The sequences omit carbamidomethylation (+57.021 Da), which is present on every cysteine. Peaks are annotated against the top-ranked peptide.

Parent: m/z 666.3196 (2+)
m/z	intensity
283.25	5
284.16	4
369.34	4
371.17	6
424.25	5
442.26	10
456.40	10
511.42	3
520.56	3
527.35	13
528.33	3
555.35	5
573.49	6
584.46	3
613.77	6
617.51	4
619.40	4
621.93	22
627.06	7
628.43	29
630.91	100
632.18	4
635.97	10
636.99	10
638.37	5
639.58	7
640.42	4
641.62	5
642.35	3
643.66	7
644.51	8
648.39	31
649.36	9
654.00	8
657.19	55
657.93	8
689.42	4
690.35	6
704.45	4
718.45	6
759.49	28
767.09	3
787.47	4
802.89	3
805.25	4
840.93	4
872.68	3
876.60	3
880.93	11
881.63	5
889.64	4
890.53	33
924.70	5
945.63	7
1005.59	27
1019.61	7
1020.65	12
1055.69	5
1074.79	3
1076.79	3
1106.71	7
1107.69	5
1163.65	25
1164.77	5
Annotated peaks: y3 +ALR(+10) (369.34) | y4 +S (456.40) | y5 +A (527.35) | y6 +T (628.43) | y7 +M (759.49) | y8 +M (890.53) | y9 +D (1005.59) | y10 +T (1106.71) | y11 +G (1163.65) | y12^2 +P (630.91) | b5 (442.26) | b7 +MM (704.45) | y12-18^2 (621.93) | b5-18 (424.25) | b6-18 (555.35) | b8-18 (787.47) | precursor-18^2 (657.19) | y5 iso1 (528.33) | y10 iso1 (1107.69) | y11 iso1 (1164.77)
Peptide call: APGTDMMTASALR(+10)
Confidence in the match: 0.99
Mods: a heavy SILAC label on R13
Chemical formula: C47[13C]6H92N12[15N]4O19S2
Monoisotopic mass: 1330.6249 Da
Precursor error: -0.2 ppm
Matched intensity: 60%
Bond coverage: 10 of 12
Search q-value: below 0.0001
Organism: Staphylococcus aureus
Precursor neutral mass: 1330.625 Da
Order not fixed by the main ion series: A11-R13

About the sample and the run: The sample material stems from Staphylococcus aureus subsp. aureus str. Newman. Protease used: trypsin. Fragmentation technique: CID. Fragment masses are of low resolution, good to about 0.5 m/z.